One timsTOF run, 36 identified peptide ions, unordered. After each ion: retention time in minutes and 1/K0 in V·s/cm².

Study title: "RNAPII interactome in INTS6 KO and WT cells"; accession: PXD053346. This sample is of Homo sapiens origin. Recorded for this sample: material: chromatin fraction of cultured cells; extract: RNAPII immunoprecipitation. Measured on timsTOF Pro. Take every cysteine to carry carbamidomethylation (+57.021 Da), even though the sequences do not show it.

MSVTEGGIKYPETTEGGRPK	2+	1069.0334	16.0	1.150
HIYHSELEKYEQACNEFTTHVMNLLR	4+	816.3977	37.0	0.981
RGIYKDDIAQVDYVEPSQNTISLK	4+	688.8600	25.1	0.931
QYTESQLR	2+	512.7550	10.7	0.824
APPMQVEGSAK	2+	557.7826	11.5	0.828
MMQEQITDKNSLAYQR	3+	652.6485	17.4	0.817
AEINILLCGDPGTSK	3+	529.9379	30.2	0.794
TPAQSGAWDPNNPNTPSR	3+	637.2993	15.6	0.817
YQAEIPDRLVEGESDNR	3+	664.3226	21.5	0.843
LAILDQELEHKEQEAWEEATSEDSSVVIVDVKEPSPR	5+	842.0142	35.9	1.030
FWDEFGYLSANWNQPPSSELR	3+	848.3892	41.9	0.945
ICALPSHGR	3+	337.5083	9.7	0.687
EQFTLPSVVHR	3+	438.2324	24.9	0.742
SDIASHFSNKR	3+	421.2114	9.6	0.711
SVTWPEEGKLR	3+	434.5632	19.2	0.767
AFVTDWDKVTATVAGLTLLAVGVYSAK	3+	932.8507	43.0	1.191
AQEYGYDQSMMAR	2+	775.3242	18.4	1.007
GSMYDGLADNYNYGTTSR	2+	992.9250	24.1	1.107
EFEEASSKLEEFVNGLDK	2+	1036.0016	36.4	1.162
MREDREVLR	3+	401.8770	8.0	0.707
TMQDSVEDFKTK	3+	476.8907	15.4	0.756
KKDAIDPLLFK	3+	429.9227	22.0	0.778
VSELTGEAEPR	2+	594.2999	12.9	0.874
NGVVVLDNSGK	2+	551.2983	16.0	0.859
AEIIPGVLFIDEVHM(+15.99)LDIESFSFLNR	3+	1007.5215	42.9	1.181
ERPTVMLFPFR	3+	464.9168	32.8	0.765
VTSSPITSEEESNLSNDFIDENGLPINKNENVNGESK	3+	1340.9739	31.2	1.151
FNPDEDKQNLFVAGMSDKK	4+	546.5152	21.3	0.820
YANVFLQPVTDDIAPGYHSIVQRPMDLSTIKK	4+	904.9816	33.3	1.037
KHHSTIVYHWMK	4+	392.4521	11.4	0.731
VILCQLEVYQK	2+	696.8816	27.5	0.989
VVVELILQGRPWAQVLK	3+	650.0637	40.2	0.903
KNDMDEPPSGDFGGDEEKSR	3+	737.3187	12.9	0.855
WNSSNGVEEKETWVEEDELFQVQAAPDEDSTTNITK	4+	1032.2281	33.0	0.993
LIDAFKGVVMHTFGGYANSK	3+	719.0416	32.5	0.904
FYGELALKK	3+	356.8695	18.9	0.685